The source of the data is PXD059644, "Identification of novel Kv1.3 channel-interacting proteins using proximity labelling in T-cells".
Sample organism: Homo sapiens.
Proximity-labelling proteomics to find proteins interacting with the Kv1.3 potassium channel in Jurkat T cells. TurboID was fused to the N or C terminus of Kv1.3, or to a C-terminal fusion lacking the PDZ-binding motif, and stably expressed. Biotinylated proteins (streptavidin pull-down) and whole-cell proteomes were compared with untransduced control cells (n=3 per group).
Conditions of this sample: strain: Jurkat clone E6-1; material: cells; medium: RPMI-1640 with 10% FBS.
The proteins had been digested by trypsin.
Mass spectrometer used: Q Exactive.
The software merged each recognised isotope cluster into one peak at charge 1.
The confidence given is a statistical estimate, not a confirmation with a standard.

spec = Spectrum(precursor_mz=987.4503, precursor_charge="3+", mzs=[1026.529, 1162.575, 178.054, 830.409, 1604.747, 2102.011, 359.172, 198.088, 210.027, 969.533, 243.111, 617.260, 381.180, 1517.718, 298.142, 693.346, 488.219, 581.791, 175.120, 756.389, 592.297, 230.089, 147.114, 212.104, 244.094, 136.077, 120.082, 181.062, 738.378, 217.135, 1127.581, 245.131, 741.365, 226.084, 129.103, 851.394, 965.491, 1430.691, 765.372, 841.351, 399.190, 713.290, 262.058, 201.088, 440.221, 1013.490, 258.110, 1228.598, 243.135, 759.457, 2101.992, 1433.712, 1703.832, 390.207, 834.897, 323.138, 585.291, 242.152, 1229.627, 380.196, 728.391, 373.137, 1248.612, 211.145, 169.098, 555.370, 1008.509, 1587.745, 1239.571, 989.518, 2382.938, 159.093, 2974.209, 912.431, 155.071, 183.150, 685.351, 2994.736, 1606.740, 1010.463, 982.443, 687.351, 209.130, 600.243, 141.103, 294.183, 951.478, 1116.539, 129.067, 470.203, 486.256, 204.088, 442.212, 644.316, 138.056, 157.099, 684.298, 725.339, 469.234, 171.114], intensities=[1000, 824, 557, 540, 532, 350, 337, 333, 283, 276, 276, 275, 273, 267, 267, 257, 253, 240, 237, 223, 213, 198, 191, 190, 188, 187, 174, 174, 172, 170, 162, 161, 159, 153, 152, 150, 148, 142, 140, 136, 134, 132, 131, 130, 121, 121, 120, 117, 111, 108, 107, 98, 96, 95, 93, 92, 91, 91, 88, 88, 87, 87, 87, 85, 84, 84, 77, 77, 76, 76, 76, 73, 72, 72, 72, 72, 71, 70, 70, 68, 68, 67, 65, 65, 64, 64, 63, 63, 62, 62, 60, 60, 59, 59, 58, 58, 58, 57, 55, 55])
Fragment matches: y9 at 1026.529, y7 at 830.409, y15 at 1604.747, int. NPF at 359.172, b2 at 243.111, int. PFNEE at 617.260, y14 at 1517.718, int. EPA at 298.142, y6 at 693.346, int. PFNE at 488.219, y5 at 592.297, y1 at 147.114, imm. F at 120.082, y10 at 1127.581, b2-NH3 at 226.084, y1-H2O at 129.103, y13 at 1430.691, b7-H2O at 841.351, int. PAET at 399.190, b6-NH3 at 713.290, y20 at 2101.992, y16 at 1703.832, b3-NH3 at 323.138, int. PAETVS at 585.291, int. NEE at 373.137, y9-H2O at 1008.509, y15-NH3 at 1587.745, b4-NH3 at 470.203
Best candidate: QNPFNEEPAETVSSSDTTPVHTTSQEK
Assignment confidence: firm, 99%
Mods: none
Molecular formula: C123H190N34O51
Monoisotopic mass: 2959.3319 Da
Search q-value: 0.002
Protein match: Pleckstrin homology domain-containing family M member 2 (PLEKHM2, Q8IWE5)
Residues the ladder does not order: Q1-N2, P3-E7, P8-T11, S15-T17, P19-V20, T23-E26